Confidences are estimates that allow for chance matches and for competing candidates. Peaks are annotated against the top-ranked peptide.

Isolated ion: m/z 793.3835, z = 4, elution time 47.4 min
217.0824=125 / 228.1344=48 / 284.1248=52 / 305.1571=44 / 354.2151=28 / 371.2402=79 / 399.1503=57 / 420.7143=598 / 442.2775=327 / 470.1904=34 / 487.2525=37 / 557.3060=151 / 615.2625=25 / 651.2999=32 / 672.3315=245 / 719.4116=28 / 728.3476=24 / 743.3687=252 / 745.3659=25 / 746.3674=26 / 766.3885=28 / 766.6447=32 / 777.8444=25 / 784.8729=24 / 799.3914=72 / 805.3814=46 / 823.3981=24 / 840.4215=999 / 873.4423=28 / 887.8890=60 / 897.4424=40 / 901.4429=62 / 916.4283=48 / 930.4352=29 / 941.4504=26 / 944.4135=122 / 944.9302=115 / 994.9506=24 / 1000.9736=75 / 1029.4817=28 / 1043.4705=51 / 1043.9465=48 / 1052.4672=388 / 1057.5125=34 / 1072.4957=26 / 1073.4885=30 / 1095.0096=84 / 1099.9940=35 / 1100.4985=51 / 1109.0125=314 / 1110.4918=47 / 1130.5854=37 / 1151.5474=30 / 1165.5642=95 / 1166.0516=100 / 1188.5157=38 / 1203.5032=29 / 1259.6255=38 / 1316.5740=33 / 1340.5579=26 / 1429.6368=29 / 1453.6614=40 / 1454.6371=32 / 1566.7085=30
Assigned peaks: {"371.24": "y3 +PVR", "442.28": "y4 +A", "557.31": "y5 +D", "672.33": "y6 +D", "743.37": "y7 +A", "840.42": "y8 +P", "420.71": "y8++", "217.08": "b2 +SE", "651.30": "b6", "901.44": "b8 +LH", "1073.49": "b10 +GD", "1188.52": "b11 +D", "1166.05": "b20++", "354.22": "y3-NH3", "823.40": "y8-NH3", "746.37": "b7-H2O", "728.35": "b13-H2O++", "1043.95": "b18-H2O++", "1100.50": "b19-H2O++", "873.44": "a8", "284.12": "int. PAD", "399.15": "int. PADD", "470.19": "int. PADDA"}
Candidate sequences: {"SELGYTLHGDDK[Carboxymethyl]VHSYEDIIPADDAPVR": 0.35}

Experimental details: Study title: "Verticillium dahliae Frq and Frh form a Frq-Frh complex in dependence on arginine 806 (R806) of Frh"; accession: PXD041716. The origin of the sample is Verticillium dahliae JR2. Enzyme: trypsin. Instrument used: Q Exactive HF. Fragmentation used: HCD.